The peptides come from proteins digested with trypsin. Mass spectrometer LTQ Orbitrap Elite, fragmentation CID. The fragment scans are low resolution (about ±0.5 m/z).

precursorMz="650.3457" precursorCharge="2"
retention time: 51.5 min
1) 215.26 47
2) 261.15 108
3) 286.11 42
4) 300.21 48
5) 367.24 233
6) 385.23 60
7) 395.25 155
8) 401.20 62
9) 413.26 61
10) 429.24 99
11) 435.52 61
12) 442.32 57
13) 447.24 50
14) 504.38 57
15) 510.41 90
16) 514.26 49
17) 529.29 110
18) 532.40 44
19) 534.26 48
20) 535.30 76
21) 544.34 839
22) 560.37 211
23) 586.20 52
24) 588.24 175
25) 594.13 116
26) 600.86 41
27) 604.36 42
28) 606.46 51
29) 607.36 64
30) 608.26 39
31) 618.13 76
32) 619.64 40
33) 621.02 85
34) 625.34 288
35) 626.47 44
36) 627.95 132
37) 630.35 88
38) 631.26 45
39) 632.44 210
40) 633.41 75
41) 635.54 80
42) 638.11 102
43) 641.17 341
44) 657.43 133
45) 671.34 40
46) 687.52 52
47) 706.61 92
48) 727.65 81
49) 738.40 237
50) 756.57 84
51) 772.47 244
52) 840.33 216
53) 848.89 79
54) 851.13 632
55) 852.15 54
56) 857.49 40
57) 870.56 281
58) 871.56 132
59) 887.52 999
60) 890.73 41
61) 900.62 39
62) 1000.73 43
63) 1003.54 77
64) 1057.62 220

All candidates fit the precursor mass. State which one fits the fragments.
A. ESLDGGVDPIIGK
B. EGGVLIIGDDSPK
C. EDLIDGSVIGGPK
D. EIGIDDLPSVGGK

D, i.e. EIGIDDLPSVGGK. Ion matches (b and y): 2 for A, 3 for B, 3 for C and 13 for D.

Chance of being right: 99%
Interpreted peaks: a2 at 215.26, y3 at 261.15, b3 at 300.21, a4 at 385.23, b4-H2O at 395.25, b4 at 413.26, y5-H2O at 429.24, y5 at 447.24, b5-H2O at 510.41, y11 2+ at 529.29, y6 at 544.34, b6-H2O at 625.34, b6-H2O isotope at 626.47, p-H2O 2+ at 641.17, y7 at 657.43, b7-H2O at 738.40, y8 at 772.47, y9 at 887.52, y11 at 1057.62